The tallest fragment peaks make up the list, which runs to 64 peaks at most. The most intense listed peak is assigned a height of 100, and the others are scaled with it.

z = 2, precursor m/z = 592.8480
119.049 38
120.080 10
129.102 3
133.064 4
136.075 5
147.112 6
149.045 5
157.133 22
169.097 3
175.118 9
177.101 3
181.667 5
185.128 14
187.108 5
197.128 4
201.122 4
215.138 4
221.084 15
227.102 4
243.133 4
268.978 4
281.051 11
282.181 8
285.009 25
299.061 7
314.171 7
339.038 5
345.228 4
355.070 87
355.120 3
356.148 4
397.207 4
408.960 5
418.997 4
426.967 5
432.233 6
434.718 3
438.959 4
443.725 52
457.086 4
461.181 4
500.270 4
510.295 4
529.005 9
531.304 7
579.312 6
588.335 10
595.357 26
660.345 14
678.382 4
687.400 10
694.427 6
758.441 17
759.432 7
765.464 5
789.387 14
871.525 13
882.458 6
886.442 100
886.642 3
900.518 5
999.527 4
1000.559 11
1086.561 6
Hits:
1. ALELAVAQIEK: 0.99
Formula: C53H93N13O17
Mass error: +0.2 ppm
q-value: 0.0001
Protein match: Protein RecA (recA, P9WHJ3)
Residues: 10-20
Organism: Mycobacterium tuberculosis
Neutral mass: 1183.681 Da
Assigned peaks:
119.049 38 ?
120.080 10 ?
129.102 3 y(1)-H2O
133.064 4 ?
136.075 5 ?
147.112 6 y(1)
149.045 5 ?
157.133 22 a(2)
169.097 3 ?
175.118 9 ?
177.101 3 ?
181.667 5 ?
185.128 14 b(2)
187.108 5 ?
197.128 4 ?
201.122 4 ?
215.138 4 ?
221.084 15 ?
227.102 4 ?
243.133 4 ?
268.978 4 ?
281.051 11 ?
282.181 8 ?
285.009 25 ?
299.061 7 ?
314.171 7 b(3)
339.038 5 ?
345.228 4 ?
355.070 87 ?
355.120 3 ?
356.148 4 ?
397.207 4 ?
408.960 5 ?
418.997 4 ?
426.967 5 ?
432.233 6 ?
434.718 3 ?
438.959 4 ?
443.725 52 ?
457.086 4 ?
461.181 4 ?
500.270 4 y(4)-NH3
510.295 4 ?
529.005 9 ?
531.304 7 ?
579.312 6 ?
588.335 10 y(5)
595.357 26 ?
660.345 14 ?
678.382 4 ?
687.400 10 y(6)
694.427 6 ?
758.441 17 y(7)
759.432 7 ?
765.464 5 ?
789.387 14 ?
871.525 13 y(8)
882.458 6 ?
886.442 100 ?
886.642 3 ?
900.518 5 ?
999.527 4 ?
1000.559 11 y(9)
1086.561 6 ?
Apparently also in the isolation window: VSIPEEVAWR (2+), giving y(1) (175.118); b(2) (187.108); y(3) (432.233); y(4) (531.304); y(5) (660.345); y(6) (789.387); y(7) (886.442); y(8) (999.527); y(9) (1086.561)

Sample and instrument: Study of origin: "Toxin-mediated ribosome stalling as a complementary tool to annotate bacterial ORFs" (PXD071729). Organism(s): Mycobacterium tuberculosis H37Rv. Protease used: trypsin. The instrument used was Orbitrap Eclipse.